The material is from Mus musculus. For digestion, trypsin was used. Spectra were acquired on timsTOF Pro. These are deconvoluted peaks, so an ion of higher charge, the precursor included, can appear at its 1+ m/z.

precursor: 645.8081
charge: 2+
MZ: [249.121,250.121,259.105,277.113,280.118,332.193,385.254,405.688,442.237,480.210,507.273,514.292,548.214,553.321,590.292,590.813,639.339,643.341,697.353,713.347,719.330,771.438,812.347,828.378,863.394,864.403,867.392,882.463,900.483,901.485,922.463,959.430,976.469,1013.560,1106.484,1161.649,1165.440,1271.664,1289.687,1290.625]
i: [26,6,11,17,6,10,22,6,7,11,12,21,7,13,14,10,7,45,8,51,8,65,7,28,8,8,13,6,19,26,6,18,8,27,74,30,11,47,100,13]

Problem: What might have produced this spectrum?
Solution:
1) AIFMDC[+57.0215]GIHAR, secure, 99%

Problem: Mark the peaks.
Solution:
553.321  y5
713.347  y6
828.378  y7
959.430  y8
480.210  y8(2+)
1106.484  y9
332.193  b3
405.688  y7-H2O(2+)

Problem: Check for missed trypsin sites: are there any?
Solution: None present.